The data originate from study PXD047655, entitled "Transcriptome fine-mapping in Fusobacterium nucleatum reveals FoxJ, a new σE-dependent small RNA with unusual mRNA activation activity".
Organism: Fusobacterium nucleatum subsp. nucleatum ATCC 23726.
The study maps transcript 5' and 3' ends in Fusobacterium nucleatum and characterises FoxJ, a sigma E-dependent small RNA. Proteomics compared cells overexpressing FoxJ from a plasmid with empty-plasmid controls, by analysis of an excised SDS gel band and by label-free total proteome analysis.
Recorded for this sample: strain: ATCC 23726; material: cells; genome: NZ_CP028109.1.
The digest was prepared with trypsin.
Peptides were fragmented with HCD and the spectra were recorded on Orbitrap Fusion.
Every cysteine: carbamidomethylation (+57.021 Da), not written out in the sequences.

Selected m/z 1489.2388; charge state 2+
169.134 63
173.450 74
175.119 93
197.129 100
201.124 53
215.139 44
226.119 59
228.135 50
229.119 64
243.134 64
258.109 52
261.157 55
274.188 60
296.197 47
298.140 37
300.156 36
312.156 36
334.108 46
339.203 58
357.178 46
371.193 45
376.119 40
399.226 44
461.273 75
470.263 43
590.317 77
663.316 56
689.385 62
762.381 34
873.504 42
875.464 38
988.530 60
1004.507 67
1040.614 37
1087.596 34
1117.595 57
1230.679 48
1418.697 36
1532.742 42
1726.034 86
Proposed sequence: VGLTSSANNVNLDEM[Oxidation]DTLVDALVESLNK (confidence 0.90)
Molecular formula: C124H209N33O49S
Bonds covered: 7 of 27
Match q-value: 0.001
Source protein: Metallo-beta-lactamase domain protein (HMPREF0397_1186, D5RDA1)
Protein positions: 378-405
Taxon: Fusobacterium nucleatum
Observed mass: 2976.463 Da
Stretches of unproven order: V1-L18, A21-L22, S25-L26, N27-K28
Annotated peaks: [(261.157, "y2+"), (461.273, "y4+"), (590.317, "y5+"), (689.385, "y6+"), (873.504, "y8+"), (988.530, "y9+"), (1087.596, "y10+")]